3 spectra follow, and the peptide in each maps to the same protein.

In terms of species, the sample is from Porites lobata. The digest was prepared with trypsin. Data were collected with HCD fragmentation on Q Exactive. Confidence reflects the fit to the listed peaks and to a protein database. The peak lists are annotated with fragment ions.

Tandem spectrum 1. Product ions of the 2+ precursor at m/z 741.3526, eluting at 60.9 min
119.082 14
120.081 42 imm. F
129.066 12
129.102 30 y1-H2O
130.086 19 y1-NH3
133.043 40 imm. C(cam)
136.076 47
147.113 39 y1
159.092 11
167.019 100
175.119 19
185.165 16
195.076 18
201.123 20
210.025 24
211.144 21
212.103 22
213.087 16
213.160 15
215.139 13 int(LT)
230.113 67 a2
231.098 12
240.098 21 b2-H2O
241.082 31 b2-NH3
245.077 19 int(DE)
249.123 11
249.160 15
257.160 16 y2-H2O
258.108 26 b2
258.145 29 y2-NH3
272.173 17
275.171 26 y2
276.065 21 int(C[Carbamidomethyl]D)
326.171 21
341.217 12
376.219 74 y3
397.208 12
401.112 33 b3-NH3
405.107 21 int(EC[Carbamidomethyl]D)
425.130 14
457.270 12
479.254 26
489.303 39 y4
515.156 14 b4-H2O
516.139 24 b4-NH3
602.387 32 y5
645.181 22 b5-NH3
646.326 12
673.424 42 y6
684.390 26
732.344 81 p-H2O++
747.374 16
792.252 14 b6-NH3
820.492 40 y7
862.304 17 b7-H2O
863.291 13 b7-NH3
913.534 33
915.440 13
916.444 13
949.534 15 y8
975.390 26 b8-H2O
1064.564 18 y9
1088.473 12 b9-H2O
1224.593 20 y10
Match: QEC[Carbamidomethyl]DEFALLTQK - confident

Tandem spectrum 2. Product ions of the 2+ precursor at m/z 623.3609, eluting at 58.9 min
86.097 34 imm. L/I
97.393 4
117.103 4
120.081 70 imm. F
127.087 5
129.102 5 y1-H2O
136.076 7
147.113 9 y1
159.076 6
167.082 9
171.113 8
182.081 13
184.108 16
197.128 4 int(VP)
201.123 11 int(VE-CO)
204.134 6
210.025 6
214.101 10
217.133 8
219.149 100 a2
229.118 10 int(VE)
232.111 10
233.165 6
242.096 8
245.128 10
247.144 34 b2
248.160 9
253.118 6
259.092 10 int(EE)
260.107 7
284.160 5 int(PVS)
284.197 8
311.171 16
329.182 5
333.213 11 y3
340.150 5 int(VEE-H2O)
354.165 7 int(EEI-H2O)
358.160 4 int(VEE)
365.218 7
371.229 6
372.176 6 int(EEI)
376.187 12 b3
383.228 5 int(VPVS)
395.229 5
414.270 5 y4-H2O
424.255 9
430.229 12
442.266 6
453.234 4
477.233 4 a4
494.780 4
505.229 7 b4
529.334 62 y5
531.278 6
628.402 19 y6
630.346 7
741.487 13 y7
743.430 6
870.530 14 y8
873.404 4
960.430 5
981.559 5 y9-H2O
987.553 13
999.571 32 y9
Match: FVEEIVPVSVK - confident

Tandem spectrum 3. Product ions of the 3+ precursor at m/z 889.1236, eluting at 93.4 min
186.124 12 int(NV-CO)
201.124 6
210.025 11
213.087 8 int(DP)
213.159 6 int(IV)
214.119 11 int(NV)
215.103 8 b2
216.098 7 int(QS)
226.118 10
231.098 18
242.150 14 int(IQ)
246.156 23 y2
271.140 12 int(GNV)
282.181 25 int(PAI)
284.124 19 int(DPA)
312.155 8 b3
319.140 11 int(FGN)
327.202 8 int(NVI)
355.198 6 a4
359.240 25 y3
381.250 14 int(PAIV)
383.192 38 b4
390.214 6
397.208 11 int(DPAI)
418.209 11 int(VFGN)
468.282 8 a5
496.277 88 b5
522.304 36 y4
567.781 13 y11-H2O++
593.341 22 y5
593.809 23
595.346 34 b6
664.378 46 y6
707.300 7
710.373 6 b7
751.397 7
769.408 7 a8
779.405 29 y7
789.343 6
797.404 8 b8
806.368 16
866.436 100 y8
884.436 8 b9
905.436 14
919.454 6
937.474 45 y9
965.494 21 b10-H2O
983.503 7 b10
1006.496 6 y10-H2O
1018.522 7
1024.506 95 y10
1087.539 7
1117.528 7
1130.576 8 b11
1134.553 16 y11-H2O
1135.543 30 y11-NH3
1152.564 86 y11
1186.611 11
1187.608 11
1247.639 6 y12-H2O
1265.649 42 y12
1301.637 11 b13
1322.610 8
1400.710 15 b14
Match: VDPAIVDSSVFGNVIQSASDAAYLAR - confident

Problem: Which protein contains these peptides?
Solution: SAM-dependent methyltransferase TRM5/TYW2-type domain-containing protein (PLOB_00008701, A0ABN8QSI3).